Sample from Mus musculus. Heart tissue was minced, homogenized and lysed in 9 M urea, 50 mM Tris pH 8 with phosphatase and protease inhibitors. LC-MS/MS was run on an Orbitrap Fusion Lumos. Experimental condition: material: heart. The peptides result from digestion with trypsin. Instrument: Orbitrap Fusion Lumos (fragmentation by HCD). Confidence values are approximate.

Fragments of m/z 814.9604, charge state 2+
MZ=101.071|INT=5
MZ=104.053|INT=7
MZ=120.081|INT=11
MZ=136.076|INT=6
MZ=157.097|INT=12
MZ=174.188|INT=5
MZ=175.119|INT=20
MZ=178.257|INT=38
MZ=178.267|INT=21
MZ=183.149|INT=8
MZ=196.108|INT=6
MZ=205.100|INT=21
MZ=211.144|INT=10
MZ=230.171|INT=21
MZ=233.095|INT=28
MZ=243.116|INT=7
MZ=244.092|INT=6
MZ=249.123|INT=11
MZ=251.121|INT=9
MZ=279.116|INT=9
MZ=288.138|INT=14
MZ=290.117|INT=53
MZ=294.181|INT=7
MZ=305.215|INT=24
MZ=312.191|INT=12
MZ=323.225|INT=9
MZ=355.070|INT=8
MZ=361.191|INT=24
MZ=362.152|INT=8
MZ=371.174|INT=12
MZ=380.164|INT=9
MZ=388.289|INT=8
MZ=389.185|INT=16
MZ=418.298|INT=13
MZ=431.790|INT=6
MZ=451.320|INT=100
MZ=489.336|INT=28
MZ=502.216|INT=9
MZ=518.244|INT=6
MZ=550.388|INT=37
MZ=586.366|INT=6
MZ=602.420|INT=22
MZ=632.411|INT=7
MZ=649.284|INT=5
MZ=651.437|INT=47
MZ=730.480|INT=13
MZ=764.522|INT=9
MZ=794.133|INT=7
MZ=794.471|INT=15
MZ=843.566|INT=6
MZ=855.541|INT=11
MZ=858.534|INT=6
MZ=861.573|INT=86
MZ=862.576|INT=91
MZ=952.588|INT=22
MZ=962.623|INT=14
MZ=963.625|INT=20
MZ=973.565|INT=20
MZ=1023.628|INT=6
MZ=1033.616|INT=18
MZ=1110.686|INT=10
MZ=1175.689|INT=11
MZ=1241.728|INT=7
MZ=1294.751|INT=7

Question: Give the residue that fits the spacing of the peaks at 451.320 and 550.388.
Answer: The step is 99.068; valine (V) has residue mass 99.068 and matches it.

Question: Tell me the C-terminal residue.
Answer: Lysine [K].

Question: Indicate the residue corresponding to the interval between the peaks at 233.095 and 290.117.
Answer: The separation is 57.022, consistent with glycine (G) at residue mass 57.021.

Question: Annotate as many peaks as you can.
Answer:
451.320  y(1) +K[+304.2071]
550.388  y(2) +V
651.437  y(3) +T
764.522  y(4) +L
861.573  y(5) +P
962.623  y(6) +T
233.095  b(2) +TM
290.117  b(3) +G
389.185  b(4) +V
843.566  y(5)-H2O
371.174  b(4)-H2O
502.216  b(5)-H2O
649.284  b(6)-H2O
205.100  a(2)
361.191  a(4)
157.097  int(GV)
183.149  int(PL-CO)
211.144  int(PL)
249.123  int(FT)
251.121  int(MF-CO)
279.116  int(MF)
288.138  int(MGV)
294.181  int(TPL-H2O)
312.191  int(TPL)
362.152  int(MFT-H2O)
380.164  int(MFT)
104.053  Imm-M
120.081  Imm-F
305.215  whole tag
862.576  y(5) isotope

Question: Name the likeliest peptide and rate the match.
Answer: TMGVMFTPLTVK[+304.2071], probability 99%

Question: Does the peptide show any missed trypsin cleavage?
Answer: Missed cleavages: none.

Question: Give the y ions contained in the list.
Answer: y1, y2, y3, y4, y5 and y6.

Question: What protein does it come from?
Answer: Eukaryotic translation initiation factor 3 subunit F (Eif3f, Q9DCH4), residues 231 to 242.